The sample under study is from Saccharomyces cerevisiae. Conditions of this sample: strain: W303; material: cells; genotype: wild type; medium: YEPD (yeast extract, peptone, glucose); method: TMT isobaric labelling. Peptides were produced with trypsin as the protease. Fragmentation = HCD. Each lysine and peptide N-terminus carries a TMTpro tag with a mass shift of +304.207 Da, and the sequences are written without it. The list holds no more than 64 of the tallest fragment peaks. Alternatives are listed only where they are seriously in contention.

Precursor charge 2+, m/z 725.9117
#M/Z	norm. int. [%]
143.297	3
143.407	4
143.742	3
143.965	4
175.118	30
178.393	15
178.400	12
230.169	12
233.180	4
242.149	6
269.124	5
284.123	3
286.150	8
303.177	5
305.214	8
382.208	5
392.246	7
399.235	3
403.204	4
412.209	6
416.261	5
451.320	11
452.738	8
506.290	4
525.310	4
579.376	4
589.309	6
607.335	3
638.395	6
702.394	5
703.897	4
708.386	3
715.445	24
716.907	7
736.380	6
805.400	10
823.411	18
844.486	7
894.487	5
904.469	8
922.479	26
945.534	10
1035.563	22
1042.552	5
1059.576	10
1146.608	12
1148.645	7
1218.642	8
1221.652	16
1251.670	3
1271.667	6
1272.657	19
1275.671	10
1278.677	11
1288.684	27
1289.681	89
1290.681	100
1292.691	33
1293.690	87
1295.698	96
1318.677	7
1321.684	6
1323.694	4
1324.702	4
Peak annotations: 175.118 [y1 +R], 303.177 [y2 +Q], 416.261 [y3 +L], 715.445 [y6 +SVL], 844.486 [y7 +E], 945.534 [y8 +T], 1059.576 [y9 +N], 392.246 [b1 +S], 506.290 [b2 +N], 607.335 [b3 +T], 736.380 [b4 +E], 823.411 [b5 +S], 922.479 [b6 +V], 1035.563 [b7 +L], 1148.645 [b8 +L], 286.150 [y2-NH3], 399.235 [y3-NH3], 1042.552 [y9-NH3], 805.400 [b5-H2O], 904.469 [b6-H2O], 708.386 [a4], 894.487 [a6], 716.907 [precursor-H2O++], 305.214 [whole tag]
Plausible peptides:
1) SNTESVLLQR | near certain
PTMs: only the fixed ones
Molecular formula: C55[13C]7H108N16[15N]2O21
Mass error: -1.6 ppm
Explained intensity: 26%
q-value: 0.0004
Protein's organism: Saccharomyces cerevisiae
Stretches of unproven order: none